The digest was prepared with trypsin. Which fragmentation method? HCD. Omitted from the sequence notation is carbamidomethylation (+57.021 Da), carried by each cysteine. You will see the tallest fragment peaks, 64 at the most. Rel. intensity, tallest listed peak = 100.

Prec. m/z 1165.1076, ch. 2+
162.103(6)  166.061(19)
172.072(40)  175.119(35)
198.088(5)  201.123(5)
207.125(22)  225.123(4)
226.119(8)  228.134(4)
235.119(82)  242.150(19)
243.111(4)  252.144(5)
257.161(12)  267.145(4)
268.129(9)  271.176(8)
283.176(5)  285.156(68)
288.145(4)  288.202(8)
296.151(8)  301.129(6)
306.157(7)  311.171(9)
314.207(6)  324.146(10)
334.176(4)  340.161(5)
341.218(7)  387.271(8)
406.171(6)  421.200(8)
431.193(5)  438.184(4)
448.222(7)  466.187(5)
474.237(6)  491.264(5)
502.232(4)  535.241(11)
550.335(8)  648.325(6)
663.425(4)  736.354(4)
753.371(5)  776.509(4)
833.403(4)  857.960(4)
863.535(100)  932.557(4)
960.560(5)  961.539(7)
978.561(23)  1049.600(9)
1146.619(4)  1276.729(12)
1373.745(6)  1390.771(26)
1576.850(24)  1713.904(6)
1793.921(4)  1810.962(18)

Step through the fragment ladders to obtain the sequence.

With a charge of 2+, the precursor at m/z 1165.1076 amounts to 2328.201 Da as a neutral molecule.

Stepping through the y ions from the C-terminus, beginning from water plus a proton (19.018):
y1 175.119: +156.101 = R
y2 288.202: +113.083 = L/I
y3 387.271: +99.069 = V
y4 550.335: +163.064 = Y
y5 663.425: +113.090 = L/I
y6 776.509: +113.084 = L/I
y7 863.535: +87.026 = S
y8 978.561: +115.026 = a gap consistent with D
y9 1049.600: +71.039 = A
y11 1276.729: +227.129 = maybe A + R, or L/I + N, or Q + V; order not shown
y12 1390.771: +114.042 = N
y13 1576.850: +186.079 = W
y14 1713.904: +137.054 = H
y15 1810.962: +97.058 = P
Step from the last y ion to MH+: 518.25 = an unassigned stretch

Beginning at a proton (1.007), read the b ions from the N-terminus:
b2 172.072: +171.065 = maybe G + N; order not shown
b3 285.156: +113.084 = L/I
b4 448.222: +163.066 = Y
b ion 753.371: +305.149 = an unassigned stretch

Given the precursor mass, the b ion at 448.222 and the y ion at 1810.962 break bonds that are 71.03 apart: A

That gives {171.065}LYAPHWN{227.129}A{115.026}SLLYVLR; these steps do not settle the rest. L is written for L/I.

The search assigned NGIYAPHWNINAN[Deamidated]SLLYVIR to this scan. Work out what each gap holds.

The gap of 171.065 is NG, calculated 171.064.
The gap of 227.129 is IN, calculated 227.127.
The gap of 115.026 is N[Deamidated], calculated 115.027.
Peptide mass: 2328.202 Da (calculated).

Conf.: 0.99
Fragment annotation: 172.072 (b2); 175.119 (y1); 201.123 (int(SL)); 207.125 (int(PH-CO)); 228.134 (int(NI)); 235.119 (int(PH)); 257.161 (a3); 267.145 (b3-H2O); 268.129 (b3-NH3); 271.176 (y2-NH3); 285.156 (b3); 288.202 (y2); 296.151 (int(HW-CO)); 301.129 (int(WN)); 306.157 (int(APH)); 314.207 (int(SLL)); 324.146 (int(HW)); 334.176 (int(GIY)); 387.271 (y3); 421.200 (int(PHW)); 431.193 (b4-NH3); 448.222 (b4); 502.232 (b5-NH3); 535.241 (int(PHWN)); 550.335 (y4); 648.325 (int(PHWNI)); 663.425 (y5); 753.371 (b7); 776.509 (y6); 863.535 (y7); 960.560 (y8-H2O); 961.539 (y8-NH3); 978.561 (y8); 1049.600 (y9); 1146.619 (y10-NH3); 1276.729 (y11); 1373.745 (y12-NH3); 1390.771 (y12); 1576.850 (y13); 1713.904 (y14); 1793.921 (y15-NH3); 1810.962 (y15)